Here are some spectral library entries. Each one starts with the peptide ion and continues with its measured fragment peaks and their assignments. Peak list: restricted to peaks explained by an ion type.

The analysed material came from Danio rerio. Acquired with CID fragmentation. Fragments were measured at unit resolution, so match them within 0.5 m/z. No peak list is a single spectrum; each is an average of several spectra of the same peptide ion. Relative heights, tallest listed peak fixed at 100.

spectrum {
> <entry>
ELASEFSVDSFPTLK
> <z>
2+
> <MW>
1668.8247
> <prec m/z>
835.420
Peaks
peak(383.2, 12.0) b4-H2O
peak(440.2, 25.0) y4-H2O
peak(458.4, 92.6) y4
peak(459.2, 24.0) y4 M+1
peak(512.2, 15.3) b5-H2O
peak(530.2, 13.5) b5
peak(605.4, 40.2) y5
peak(606.4, 16.3) y5 M+1
peak(659.2, 20.9) b6-H2O
peak(677.2, 12.9) b6
peak(692.4, 36.5) y6
peak(693.4, 16.6) y6 M+1
peak(714.4, 14.9) y13++
peak(746.4, 14.6) b7-H2O
peak(789.4, 12.8) y7-H2O
peak(807.4, 100.0) y7
peak(808.4, 48.0) y7 M+1
peak(826.8, 39.6) prec-H2O++
peak(827.4, 43.0) prec-NH3++
peak(845.4, 15.5) b8-H2O
peak(863.4, 14.6) b8
peak(906.4, 27.2) y8
peak(907.4, 16.3) y8 M+1
peak(978.4, 14.7) b9
peak(993.6, 63.6) y9
peak(994.6, 33.5) y9 M+1
peak(1047.4, 14.3) b10-H2O
peak(1065.4, 15.3) b10
peak(1140.6, 63.2) y10
peak(1141.6, 40.6) y10 M+1
peak(1194.6, 26.6) b11-H2O
peak(1195.6, 19.4) b11-H2O M+1
peak(1212.6, 27.5) b11
peak(1213.6, 17.3) b11 M+1
peak(1269.6, 13.3) y11
peak(1356.6, 18.1) y12
peak(1357.6, 12.0) y12 M+1
}
Probability: 99%

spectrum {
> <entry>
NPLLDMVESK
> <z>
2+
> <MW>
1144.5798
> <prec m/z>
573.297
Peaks
peak(195.0, 11.9) b2-NH3
peak(234.0, 18.5) y2
peak(307.2, 25.7) b3-H2O
peak(325.2, 37.1) b3
peak(363.2, 11.7) y3
peak(438.4, 19.4) b4
peak(462.4, 15.6) y4
peak(516.4, 36.5) y9++
peak(553.4, 15.6) b5
peak(564.4, 89.2) prec-H2O++
peak(593.4, 21.0) y5
peak(708.4, 100.0) y6
peak(709.4, 32.0) y6 M+1
peak(783.6, 15.5) b7
peak(821.4, 76.3) y7
peak(822.4, 32.7) y7 M+1
peak(912.4, 14.0) b8
peak(934.4, 17.0) y8
}
Probability: 99%

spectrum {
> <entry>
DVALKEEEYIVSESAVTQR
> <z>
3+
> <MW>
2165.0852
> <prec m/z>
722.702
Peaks
peak(303.2, 21.4) y2
peak(404.4, 95.2) y3
peak(405.2, 26.6) y3 M+1
peak(503.4, 80.2) y4
peak(504.4, 19.2) y4 M+1
peak(574.4, 35.7) y5
peak(595.8, 13.6) b10++
peak(645.4, 33.4) b11++
peak(661.4, 41.1) y6
peak(662.4, 18.0) y6 M+1
peak(680.0, 15.7) b12-H2O++
peak(716.8, 100.0) prec-H2O+++
peak(832.4, 30.8) b15++
peak(873.0, 16.8) b16-H2O++
peak(877.6, 31.4) y8
peak(882.0, 97.6) b16++
}
Probability: 99%